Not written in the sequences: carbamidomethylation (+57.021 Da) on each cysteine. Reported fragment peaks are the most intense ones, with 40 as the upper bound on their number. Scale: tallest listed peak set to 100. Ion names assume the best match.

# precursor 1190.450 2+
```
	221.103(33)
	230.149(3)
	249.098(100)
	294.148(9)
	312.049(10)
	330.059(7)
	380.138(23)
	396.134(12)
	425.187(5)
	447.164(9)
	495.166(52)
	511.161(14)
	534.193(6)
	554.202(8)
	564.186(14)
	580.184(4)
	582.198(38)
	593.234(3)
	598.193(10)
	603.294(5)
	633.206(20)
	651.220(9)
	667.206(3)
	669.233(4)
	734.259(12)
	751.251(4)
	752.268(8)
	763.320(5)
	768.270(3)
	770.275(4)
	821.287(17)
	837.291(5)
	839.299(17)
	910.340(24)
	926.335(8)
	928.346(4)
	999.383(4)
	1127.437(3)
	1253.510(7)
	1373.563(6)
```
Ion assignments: y2 +M[Oxidation]K at 294.148; b2 +[Gln->pyro-Glu]-QH at 249.098; b3 +M at 380.138; b4 +D at 495.166; b5 +S at 582.198; b6 +S at 669.233; b7 +T at 770.275; b9 +SA at 928.346; b10 +A at 999.383; y2-CH4SO at 230.149; b5-H2O at 564.186; b6-H2O at 651.220; b7-H2O at 752.268; b8-H2O at 839.299; b9-H2O at 910.340; a2 at 221.103; a5 at 554.202
Suggested sequence: [Gln->pyro-Glu]-QHMDSSTSAASSSNYCNQM[Oxidation]M[Oxidation]K, probability 0.90
Modified residues: cyclisation to pyroglutamate on the N-terminus, oxidation on M19 and oxidation on M20
Theoretical neutral mass: 2378.8872 Da
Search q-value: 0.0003
From protein: Ribonuclease pancreatic (RNASE1, P61823)
Location: 37-57

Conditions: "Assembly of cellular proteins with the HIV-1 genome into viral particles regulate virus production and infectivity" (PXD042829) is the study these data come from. The origin of the sample is Homo sapiens. Proteins were cut into peptides with trypsin. MS used: Q Exactive. These are deconvoluted peaks, so an ion of higher charge, the precursor included, can appear at its 1+ m/z.